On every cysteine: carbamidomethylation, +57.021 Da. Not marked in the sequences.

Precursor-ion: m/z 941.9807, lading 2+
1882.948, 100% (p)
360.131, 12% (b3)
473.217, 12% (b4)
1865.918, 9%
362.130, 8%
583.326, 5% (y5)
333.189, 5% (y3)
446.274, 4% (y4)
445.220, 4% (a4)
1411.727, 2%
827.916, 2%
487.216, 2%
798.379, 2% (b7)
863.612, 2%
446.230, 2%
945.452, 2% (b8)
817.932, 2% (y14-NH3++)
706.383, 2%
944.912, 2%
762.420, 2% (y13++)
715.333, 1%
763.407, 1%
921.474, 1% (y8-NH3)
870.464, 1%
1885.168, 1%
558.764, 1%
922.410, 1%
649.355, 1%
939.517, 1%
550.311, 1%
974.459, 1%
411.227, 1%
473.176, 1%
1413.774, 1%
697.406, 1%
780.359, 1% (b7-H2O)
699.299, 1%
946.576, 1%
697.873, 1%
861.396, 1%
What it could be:
1) CAQLPDIFQNIHLASR (very likely, 90%)
Mods: only the fixed ones; Monoisotopic mass: 1881.9520 Da; Precursor error: -2.7 ppm; Intensity explained: 74%; Order taken from the database: C1-Q3, P5-I7, Q9-I11, A14-R16

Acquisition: Organism(s): Akkermansia muciniphila ATCC BAA-835. Recorded for this sample: strain: ATCC BAA-835; treatment: monoculture; medium: BHI base medium; material: cell pellet; time: 24 h. The proteins had been digested by trypsin. Instrument used: timsTOF Pro.